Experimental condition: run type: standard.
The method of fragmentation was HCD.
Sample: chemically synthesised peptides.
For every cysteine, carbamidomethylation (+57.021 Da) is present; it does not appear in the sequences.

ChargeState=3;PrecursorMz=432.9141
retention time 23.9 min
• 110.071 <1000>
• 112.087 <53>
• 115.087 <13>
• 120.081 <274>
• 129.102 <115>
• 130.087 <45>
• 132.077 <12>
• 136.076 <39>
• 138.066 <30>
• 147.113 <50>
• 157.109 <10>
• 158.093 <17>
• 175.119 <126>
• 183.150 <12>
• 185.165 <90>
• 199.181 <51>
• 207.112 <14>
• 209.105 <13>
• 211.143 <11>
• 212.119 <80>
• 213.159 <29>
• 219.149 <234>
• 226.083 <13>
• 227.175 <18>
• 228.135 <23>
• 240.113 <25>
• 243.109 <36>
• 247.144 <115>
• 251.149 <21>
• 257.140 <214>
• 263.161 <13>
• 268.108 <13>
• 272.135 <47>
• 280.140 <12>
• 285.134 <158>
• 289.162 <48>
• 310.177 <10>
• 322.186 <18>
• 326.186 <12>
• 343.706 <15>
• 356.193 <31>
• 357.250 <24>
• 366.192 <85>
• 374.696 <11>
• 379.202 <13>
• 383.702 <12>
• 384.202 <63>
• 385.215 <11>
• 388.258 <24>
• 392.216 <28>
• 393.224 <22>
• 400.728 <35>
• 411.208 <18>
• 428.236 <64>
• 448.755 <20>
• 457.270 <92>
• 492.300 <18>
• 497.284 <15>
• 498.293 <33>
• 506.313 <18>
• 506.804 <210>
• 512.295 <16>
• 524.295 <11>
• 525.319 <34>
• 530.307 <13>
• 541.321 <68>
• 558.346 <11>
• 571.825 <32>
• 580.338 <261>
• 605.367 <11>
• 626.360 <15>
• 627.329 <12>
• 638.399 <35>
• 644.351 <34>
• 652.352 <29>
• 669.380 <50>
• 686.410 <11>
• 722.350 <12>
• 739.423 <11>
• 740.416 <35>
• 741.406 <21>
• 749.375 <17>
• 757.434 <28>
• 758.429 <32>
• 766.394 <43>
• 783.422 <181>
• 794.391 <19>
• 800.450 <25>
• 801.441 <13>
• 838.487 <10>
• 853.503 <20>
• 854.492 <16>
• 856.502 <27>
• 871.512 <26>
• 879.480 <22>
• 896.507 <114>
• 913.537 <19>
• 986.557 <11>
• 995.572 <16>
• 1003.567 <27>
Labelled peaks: [(175.119, "y1"), (289.162, "y2"), (558.346, "y4"), (686.410, "y5"), (343.706, "y5++"), (800.450, "y6"), (400.728, "y6++"), (913.537, "y7"), (457.270, "y7++"), (506.804, "y8++"), (580.338, "y9++"), (285.134, "b2"), (384.202, "b3"), (497.284, "b4"), (157.109, "y1-H2O"), (158.093, "y1-NH3"), (272.135, "y2-NH3"), (428.236, "y3-NH3"), (541.321, "y4-NH3"), (669.380, "y5-NH3"), (783.422, "y6-NH3"), (392.216, "y6-NH3++"), (896.507, "y7-NH3"), (448.755, "y7-NH3++"), (995.572, "y8-NH3"), (498.293, "y8-NH3++"), (571.825, "y9-NH3++"), (366.192, "b3-H2O"), (257.140, "a2"), (185.165, "internal VI-CO"), (213.159, "internal VI"), (219.149, "internal FV-CO"), (228.135, "internal IN"), (243.109, "internal NQ"), (247.144, "internal FV"), (356.193, "internal INQ"), (512.295, "internal NQLR"), (110.071, "imm H"), (112.087, "imm R-NH3"), (120.081, "imm F")]
Assignment: HFVINQLRNR
Estimated confidence: 99%
Other candidates: n/a
Elemental formula: C57H93N21O14
Theoretical neutral mass: 1295.7211 Da
Mass error: -0.5 ppm
Explained intensity: 74%
Cleavages seen: 8 of 9
Precursor neutral mass: 1295.720 Da
Order not shown by the fragments: L7-R8